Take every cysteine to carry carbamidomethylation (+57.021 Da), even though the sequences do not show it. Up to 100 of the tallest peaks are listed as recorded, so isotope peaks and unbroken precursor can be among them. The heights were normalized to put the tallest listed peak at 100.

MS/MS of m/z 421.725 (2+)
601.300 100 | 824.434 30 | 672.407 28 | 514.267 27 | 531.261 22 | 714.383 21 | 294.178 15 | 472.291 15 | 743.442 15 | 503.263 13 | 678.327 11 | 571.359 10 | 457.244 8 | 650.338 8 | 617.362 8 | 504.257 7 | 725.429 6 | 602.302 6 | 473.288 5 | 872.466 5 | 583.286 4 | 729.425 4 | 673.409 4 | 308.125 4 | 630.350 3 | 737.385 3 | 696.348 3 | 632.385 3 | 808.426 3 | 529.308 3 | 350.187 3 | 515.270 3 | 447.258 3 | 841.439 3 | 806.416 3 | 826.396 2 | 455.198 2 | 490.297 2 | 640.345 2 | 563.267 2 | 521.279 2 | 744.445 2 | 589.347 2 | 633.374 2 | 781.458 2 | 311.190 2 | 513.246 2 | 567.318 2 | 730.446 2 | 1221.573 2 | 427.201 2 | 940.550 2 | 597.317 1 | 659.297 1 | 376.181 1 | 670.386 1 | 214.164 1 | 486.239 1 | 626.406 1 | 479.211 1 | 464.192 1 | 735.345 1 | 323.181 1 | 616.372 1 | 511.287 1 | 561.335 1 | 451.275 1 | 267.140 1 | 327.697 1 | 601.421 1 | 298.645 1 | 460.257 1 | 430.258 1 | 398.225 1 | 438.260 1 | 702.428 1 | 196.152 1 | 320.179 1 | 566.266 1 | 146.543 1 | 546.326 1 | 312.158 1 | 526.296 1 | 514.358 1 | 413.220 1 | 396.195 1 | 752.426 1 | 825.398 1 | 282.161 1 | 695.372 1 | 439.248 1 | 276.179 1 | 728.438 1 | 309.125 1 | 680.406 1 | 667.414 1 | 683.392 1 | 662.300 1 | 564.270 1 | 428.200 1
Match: QLSGYFK [99%]
Modified residues: none
Matched intensity: 45%
Bonds covered: 5 of 6
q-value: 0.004
Residues the ladder does not order: F6-K7
Marked peaks:
  294.178 y2
  457.244 y3
  514.267 y4
  601.300 y5
  714.383 y6
  583.286 y5-H2O
  312.158 b3-NH3
  531.261 b5-H2O
  678.327 b6-H2O
  308.125 int(SGY)
  309.125 int(SGY) isotope
  515.270 y4 isotope
  602.302 y5 isotope
Likely also present: LIAVGGVSK, 2+, precursor 422.27. Ions: y5 447.258, y6 546.326, y7 617.362, y8 730.446

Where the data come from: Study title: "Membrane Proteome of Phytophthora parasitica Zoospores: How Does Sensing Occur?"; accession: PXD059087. The biological source of the sample is Phytophthora nicotianae. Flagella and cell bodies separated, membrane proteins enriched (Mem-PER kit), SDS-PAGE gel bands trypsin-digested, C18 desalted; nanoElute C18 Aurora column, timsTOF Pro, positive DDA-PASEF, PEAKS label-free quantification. Recorded for this sample: material: zoospore flagella membrane fraction; time: zoospore stage; medium: V8 liquid medium, then 2% water agar for 7 days, zoospores released in water; extract: membrane-enriched (Mem-PER), SDS-PAGE gel band in-gel tryptic digest. For digestion, trypsin was used. Analysis was carried out on timsTOF Pro.